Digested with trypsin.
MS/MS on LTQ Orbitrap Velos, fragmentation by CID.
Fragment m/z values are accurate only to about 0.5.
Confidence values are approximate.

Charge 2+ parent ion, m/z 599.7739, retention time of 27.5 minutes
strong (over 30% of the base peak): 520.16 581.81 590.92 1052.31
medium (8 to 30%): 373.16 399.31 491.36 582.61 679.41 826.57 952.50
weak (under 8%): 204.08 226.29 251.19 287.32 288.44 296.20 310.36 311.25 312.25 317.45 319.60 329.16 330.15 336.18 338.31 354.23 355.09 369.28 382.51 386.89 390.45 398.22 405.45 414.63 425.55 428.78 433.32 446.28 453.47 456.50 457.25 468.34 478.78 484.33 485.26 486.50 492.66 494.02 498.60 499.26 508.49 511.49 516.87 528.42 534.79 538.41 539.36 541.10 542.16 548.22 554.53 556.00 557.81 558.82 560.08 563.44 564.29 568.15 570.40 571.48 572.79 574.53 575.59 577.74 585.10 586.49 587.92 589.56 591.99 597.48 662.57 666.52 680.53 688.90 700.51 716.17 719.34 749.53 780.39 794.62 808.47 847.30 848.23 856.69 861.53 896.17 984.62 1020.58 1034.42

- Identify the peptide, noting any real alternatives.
  1) [Gln->pyro-Glu]-QTC[Carbamidomethyl]FSTTSGVK	very strong, 99%

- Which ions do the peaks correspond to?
  355.09 (b3-H2O); 373.16 (b3); 491.36 (y5); 520.16 (b4); 590.92 (parent-H2O^2+); 679.41 (y7); 680.53 (y7 isotope); 808.47 (y8-H2O); 826.57 (y8); 1034.42 (b10-H2O); 1052.31 (b10)